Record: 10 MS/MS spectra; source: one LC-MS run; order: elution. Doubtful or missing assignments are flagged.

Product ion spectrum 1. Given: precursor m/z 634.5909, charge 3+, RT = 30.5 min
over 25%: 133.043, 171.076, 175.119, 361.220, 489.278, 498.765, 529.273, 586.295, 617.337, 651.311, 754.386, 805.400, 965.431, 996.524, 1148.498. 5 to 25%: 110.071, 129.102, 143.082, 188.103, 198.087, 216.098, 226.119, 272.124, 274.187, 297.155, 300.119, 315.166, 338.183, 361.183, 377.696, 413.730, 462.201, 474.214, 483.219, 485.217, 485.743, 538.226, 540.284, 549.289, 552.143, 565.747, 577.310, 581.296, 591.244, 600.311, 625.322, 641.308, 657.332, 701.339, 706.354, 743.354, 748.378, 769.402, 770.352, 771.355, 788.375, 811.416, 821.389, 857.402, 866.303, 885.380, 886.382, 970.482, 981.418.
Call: NTVM(ox)EC(cam)DAC(cam)GMQQSVR
P(correct): 0.99
Marked peaks:
  133.043 imm C(cam)
  175.119 y1+
  188.103 a2+
  198.087 b2-H2O+
  216.098 b2+
  274.187 y2+
  297.155 b3-H2O+
  315.166 b3+
  361.220 y3+
  462.201 b4+
  474.214 y8-H2O++
  483.219 y8++
  489.278 y4+
  552.143 internal M(ox)EC(cam)D
  591.244 b5+
  600.311 y5-NH3+
  617.337 y5+
  748.378 y6+
  788.375 y7-NH3+
  805.400 y7+
  866.303 b7+
  965.431 y8+

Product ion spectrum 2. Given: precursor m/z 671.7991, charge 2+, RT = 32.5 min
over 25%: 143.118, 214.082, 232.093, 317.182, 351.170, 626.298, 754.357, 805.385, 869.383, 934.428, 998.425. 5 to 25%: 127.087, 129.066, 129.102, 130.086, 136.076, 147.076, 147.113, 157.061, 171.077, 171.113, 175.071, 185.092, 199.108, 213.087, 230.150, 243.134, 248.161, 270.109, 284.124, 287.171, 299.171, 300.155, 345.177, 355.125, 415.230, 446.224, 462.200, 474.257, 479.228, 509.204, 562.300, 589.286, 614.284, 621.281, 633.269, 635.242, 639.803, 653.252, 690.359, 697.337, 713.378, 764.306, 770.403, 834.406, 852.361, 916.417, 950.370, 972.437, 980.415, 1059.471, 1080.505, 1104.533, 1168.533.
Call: DPASDQMQHWK
P(correct): 0.45
Not ruled out: anything else (0.55)
Marked peaks:
  129.102 y1-H2O+
  130.086 y1-NH3+
  147.113 y1+
  185.092 a2+
  213.087 b2+
  284.124 b3+
  614.284 y10++
  972.437 y7+
  1059.471 y8+

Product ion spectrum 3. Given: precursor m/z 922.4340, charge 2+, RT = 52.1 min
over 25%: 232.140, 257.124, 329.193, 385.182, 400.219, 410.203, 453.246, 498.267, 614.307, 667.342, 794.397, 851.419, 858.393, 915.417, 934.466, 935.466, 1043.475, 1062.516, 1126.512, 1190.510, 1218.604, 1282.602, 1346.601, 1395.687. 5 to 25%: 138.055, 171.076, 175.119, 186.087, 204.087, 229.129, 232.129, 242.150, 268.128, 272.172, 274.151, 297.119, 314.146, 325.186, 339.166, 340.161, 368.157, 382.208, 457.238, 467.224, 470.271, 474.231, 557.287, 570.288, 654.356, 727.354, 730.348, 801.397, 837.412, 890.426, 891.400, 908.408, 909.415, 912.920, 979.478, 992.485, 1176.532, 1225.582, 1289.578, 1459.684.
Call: AGGAQLGVM(ox)QGPM(ox)GPMGPR
P(correct): 0.99
Marked peaks:
  175.119 y1+
  186.087 b3+
  229.129 a4+
  257.124 b4+
  272.172 y2+
  314.146 internal GGAQ
  329.193 y3+
  368.157 b5-NH3+
  385.182 b5+
  470.271 a6+
  498.267 b6+
  557.287 y5+
  614.307 y6+
  654.356 b8+
  730.348 y14++
  794.397 y8-CH4SO+
  801.397 b9+
  851.419 y9-CH4SO+
  858.393 y8+
  915.417 y9+
  979.478 y10-CH4SO+
  1043.475 y10+
  1126.512 y11-CH4SO+
  1190.510 y11+
  1225.582 y12-CH4SO+
  1282.602 y13-CH4SO+
  1289.578 y12+
  1346.601 y13+
  1395.687 y14-CH4SO+
  1459.684 y14+

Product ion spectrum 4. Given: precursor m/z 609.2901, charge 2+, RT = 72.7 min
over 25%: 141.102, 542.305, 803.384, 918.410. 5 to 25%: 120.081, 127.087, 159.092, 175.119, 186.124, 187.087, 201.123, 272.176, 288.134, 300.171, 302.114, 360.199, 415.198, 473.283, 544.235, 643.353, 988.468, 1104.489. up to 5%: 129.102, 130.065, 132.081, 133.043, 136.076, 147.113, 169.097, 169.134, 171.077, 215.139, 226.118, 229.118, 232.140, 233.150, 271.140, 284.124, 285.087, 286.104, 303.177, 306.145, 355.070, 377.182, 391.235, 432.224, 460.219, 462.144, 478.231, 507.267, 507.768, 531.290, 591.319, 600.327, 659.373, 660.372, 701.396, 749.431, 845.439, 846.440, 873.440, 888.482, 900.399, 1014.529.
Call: unassigned

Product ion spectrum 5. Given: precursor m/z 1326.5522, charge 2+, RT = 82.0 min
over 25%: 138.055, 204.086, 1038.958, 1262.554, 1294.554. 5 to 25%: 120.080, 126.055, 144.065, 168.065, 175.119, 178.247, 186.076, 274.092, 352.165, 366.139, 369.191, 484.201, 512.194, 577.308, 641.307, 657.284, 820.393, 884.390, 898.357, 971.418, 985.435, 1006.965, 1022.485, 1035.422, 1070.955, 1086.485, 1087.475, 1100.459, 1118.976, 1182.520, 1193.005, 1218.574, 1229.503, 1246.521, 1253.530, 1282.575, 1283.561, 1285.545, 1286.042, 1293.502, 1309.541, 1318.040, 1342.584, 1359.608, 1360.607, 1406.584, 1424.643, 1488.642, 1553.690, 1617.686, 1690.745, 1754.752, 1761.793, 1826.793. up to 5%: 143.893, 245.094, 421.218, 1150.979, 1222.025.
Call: FGFC(cam)PM(ox)AAHEEIC(cam)TTNEGVM(ox)YR
P(correct): 0.99
Marked peaks:
  120.080 imm F
  175.119 y1+
  352.165 b3+
  421.218 y3-CH4SO+
  484.201 a4+
  512.194 b4+
  577.308 y5-CH4SO+
  641.307 y5+
  820.393 y7-CH4SO+
  884.390 y7+
  898.357 b8+
  971.418 b9-CH4SO+
  985.435 y8+
  1022.485 y9-CH4SO+
  1035.422 b9+
  1038.958 y18-CH4SO++
  1070.955 y18++
  1086.485 y9+
  1100.459 b10-CH4SO+
  1118.976 y19-CH4SO++
  1150.979 y19++
  1182.520 y10-CH4SO+
  1229.503 y10-NH3+
  1246.521 y10+
  1293.502 b11+
  1294.554 precursor-CH4SO++
  1318.040 precursor-NH3++
  1342.584 y11-NH3+
  1359.608 y11+
  1360.607 y11+ isotope
  1406.584 b12+
  1424.643 y12-CH4SO+
  1488.642 y12+
  1553.690 y13-CH4SO+
  1617.686 y13+
  1690.745 y14-CH4SO+
  1754.752 y14+
  1761.793 y15-CH4SO+

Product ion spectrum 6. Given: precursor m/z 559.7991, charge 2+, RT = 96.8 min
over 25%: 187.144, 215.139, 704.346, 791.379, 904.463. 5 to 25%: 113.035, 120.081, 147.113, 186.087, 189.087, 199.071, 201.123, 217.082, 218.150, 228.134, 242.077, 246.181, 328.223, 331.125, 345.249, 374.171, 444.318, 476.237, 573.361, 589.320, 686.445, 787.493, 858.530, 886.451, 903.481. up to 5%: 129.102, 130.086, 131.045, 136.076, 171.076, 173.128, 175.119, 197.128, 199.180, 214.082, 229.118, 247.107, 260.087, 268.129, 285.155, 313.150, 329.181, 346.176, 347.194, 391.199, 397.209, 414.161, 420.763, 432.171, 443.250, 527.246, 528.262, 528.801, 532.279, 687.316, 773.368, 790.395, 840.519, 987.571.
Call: unknown

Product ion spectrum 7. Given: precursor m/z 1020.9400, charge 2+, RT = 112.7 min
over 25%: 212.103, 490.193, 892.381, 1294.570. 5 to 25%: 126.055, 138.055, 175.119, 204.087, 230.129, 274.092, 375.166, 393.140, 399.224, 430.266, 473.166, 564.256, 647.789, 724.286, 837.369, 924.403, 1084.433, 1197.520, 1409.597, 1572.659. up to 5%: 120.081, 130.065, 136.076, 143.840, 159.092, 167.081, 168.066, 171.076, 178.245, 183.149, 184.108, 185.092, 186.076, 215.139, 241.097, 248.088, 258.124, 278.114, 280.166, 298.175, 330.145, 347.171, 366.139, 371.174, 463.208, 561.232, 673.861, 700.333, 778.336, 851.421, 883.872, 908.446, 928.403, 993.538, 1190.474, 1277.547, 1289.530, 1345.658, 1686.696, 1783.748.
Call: WAPNYDPLC(cam)SLC(cam)TC(cam)QR
P(correct): 0.99
Marked peaks:
  136.076 imm Y
  159.092 imm W
  175.119 y1+
  184.108 internal PN-CO
  212.103 internal PN
  230.129 a2+
  258.124 b2+
  278.114 internal NY
  371.174 internal PLC(cam)
  375.166 internal PNY
  393.140 internal NYD
  463.208 y3+
  490.193 internal PNYD
  564.256 y4+
  647.789 y10++
  700.333 internal PNYDPL
  724.286 y5+
  837.369 y6+
  883.872 y14-NH3++
  892.381 y14++
  924.403 y7+
  1084.433 y8+
  1197.520 y9+
  1277.547 y10-NH3+
  1294.570 y10+
  1409.597 y11+
  1572.659 y12+
  1686.696 y13+
  1783.748 y14+

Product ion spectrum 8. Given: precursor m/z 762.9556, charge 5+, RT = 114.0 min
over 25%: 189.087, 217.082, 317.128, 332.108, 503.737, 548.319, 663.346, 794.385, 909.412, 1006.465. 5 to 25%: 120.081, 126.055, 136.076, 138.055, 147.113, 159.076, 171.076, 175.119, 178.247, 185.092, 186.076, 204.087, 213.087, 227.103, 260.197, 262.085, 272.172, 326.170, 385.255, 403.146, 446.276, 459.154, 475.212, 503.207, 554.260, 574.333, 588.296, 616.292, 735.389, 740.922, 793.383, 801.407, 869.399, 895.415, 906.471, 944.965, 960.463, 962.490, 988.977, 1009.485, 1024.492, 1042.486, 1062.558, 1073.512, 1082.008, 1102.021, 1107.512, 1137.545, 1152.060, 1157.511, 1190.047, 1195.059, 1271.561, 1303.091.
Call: SEDAGGAEGETPHMLLRPHVFM(ox)PEVTPDMDYLPR
P(correct): 0.55
Not ruled out: SEDAGGAEGETPHM(ox)LLRPHVFMPEVTPDMDYLPR (0.35)
Too few site-determining ions to place the modification firmly.
Marked peaks (top candidate):
  120.081 imm F
  136.076 imm Y
  175.119 y1+
  185.092 internal PD-CO
  189.087 a2+
  213.087 internal PD
  217.082 b2+
  227.103 internal PE
  272.172 y2+
  326.170 internal PEV
  332.108 b3+
  385.255 y3+
  403.146 b4+
  459.154 internal PDMD
  503.737 y8++
  548.319 y4+
  554.260 y9++
  663.346 y5+
  794.385 y6+
  909.412 y7+
  1006.465 y8+
  1107.512 y9+
  1190.047 b22++
  1303.091 b24++
Apparently also in the isolation window: VGVNDFC(cam)PMGFGVK, charge 2, m/z 763.86; its peaks: y1+ 147.113, y7+ 735.389, y8+ 895.415, y9+ 1042.486, y10+ 1157.511, y11+ 1271.561

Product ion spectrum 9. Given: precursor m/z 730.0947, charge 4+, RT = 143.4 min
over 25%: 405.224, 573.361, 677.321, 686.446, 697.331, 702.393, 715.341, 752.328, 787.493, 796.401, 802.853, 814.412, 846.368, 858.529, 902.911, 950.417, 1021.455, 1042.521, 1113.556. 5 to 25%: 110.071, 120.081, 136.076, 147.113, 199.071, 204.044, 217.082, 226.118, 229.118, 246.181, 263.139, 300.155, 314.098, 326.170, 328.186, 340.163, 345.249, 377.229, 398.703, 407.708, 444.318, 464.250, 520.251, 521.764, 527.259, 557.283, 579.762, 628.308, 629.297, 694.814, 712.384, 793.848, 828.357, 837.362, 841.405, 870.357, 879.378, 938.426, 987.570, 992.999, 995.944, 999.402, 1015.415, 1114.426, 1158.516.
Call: HEFLTSVLDALSTDMVHAASDPSSSSGR
P(correct): 0.99
Marked peaks:
  110.071 imm H
  120.081 imm F
  199.071 internal TD-H2O
  217.082 internal TD
  229.118 internal LD
  300.155 internal LDA
  328.186 internal VLD
  398.703 b7-H2O++
  407.708 b7++
  464.250 b8++
  521.764 b9++
  527.259 b4+
  557.283 b10++
  579.762 y12++
  628.308 b5+
  629.297 y13++
  677.321 y7+
  694.814 y14++
  697.331 b6-H2O+
  715.341 b6+
  752.328 y15++
  793.848 y16-H2O++
  796.401 b7-H2O+
  802.853 y16++
  814.412 b7+
  837.362 y17-H2O++
  846.368 y17++
  879.378 y9+
  902.911 y18++
  938.426 y19++
  950.417 y10+
  995.944 y20++
  1021.455 y11+
  1042.521 b9+
  1113.556 b10+
  1158.516 y12+

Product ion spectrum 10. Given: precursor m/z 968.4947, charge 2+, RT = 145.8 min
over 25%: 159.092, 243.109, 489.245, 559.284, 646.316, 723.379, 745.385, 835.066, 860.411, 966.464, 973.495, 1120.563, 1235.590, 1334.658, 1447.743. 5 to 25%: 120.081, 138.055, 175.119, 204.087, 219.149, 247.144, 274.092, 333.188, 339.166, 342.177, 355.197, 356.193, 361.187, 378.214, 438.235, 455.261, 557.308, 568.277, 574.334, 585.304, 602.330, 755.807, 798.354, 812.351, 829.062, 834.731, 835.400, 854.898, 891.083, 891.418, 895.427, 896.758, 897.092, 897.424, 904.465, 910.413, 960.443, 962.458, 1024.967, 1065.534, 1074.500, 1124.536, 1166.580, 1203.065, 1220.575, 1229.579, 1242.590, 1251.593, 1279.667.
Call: FVNQIVDFLDVSPEGTR
P(correct): 0.99
Marked peaks:
  120.081 imm F
  175.119 y1+
  219.149 a2+
  243.109 internal NQ
  247.144 b2+
  333.188 y3+
  342.177 internal VNQ
  356.193 internal NQI
  361.187 b3+
  455.261 internal VNQI
  489.245 b4+
  559.284 y5+
  574.334 a5+
  585.304 b5-NH3+
  602.330 b5+
  646.316 y6+
  745.385 y7+
  860.411 y8+
  973.495 y9+
  1120.563 y10+
  1235.590 y11+
  1334.658 y12+
  1447.743 y13+

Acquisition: The specimen is from Homo sapiens. Spatial proteomics of human lumbar intervertebral discs from a young and an aged cadaver, sampling 11 locations (outer and inner annulus fibrosus, nucleus pulposus and transition zone) across three disc levels to build a reference proteome and describe age-related changes. Experimental condition: material: intervertebral disc; extract: 4M guanidine hydrochloride extract, tryptic peptides; fraction: high pH reversed-phase fraction 2. The proteins had been digested by trypsin. Spectra were recorded on Orbitrap Fusion Lumos using HCD fragmentation.